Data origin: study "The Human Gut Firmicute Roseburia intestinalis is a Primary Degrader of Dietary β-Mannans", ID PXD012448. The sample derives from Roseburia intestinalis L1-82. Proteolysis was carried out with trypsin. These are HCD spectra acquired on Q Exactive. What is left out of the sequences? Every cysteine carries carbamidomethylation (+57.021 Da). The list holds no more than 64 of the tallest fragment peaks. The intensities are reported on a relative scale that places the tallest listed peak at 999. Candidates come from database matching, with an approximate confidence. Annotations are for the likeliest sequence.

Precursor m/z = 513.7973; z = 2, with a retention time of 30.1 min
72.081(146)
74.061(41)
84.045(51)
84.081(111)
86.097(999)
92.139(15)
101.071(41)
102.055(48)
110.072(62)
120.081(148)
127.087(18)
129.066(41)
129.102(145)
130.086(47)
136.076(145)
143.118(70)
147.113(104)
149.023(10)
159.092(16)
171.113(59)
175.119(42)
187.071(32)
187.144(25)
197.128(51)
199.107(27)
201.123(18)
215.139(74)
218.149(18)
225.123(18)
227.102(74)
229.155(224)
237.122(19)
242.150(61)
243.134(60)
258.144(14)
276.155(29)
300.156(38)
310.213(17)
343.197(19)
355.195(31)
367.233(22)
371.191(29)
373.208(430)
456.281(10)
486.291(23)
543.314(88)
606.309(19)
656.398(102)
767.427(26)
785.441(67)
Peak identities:
84.045  imm. E-H2O
84.081  imm. K-NH3
86.097  imm. L/I
101.071  a2+
102.055  imm. E
129.066  b2+
129.102  y1-H2O+
130.086  y1-NH3+
143.118  int GL-CO
147.113  y1+
171.113  int GL
199.107  int PE-CO
215.139  int LE-CO
225.123  int LE-H2O
227.102  int PE
242.150  b3+
243.134  int LE
258.144  y2-H2O+
276.155  y2+
300.156  int GLE
343.197  a4+
355.195  y3-H2O+
371.191  b4+
373.208  y3+
486.291  y4+
543.314  y5+
656.398  y6+
767.427  y7-H2O+
785.441  y7+
Ranked matches:
1. AGLELGIPEK 99%
Modified residues: none
Chemical formula: C46H79N11O15
Monoisotopic mass: 1025.5757 Da
Mass error: +4.2 ppm
Matched intensity: 73%
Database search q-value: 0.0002
From protein: GMP synthase [glutamine-hydrolyzing] (guaA, C7G557)
Protein's organism: Roseburia intestinalis
Measured neutral mass: 1025.580 Da